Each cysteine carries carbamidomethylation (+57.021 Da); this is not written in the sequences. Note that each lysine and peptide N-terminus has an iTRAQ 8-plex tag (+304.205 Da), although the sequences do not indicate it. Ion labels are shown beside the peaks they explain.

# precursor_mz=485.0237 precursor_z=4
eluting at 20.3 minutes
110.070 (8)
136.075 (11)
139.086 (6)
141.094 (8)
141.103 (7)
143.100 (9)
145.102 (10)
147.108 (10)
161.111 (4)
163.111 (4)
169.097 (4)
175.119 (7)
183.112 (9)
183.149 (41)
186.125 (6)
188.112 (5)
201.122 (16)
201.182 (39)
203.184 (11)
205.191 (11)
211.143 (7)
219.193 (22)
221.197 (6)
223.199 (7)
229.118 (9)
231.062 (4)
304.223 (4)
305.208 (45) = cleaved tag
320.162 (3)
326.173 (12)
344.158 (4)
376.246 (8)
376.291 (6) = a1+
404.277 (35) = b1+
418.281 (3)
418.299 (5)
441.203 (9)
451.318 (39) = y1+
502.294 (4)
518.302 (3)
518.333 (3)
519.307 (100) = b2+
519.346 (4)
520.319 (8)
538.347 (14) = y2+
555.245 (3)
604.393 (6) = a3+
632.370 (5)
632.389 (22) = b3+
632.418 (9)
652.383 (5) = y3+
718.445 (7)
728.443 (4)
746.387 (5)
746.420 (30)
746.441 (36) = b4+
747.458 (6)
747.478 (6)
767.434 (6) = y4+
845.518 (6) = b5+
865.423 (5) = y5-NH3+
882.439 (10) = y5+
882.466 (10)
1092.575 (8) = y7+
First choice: VDLNVPLDDNSK
Estimated probability: 0.99
Also possible: -
Modifications: only the fixed ones | Precursor mass error: -3.6 ppm | Share of listed intensity explained: 44% | Bond coverage: 10 of 11 | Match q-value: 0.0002 | Precursor neutral mass: 1936.066 Da | Order not shown by the fragments: P6-L7

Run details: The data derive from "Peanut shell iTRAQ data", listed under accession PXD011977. Species sampled: Arachis hypogaea. The sample: run type: fraction series; material: shell; extract: high-pH reversed-phase peptide fraction; itraq channels: mixed treatment conditions. Peptides were generated by digestion with trypsin. The instrument used was TripleTOF 5600.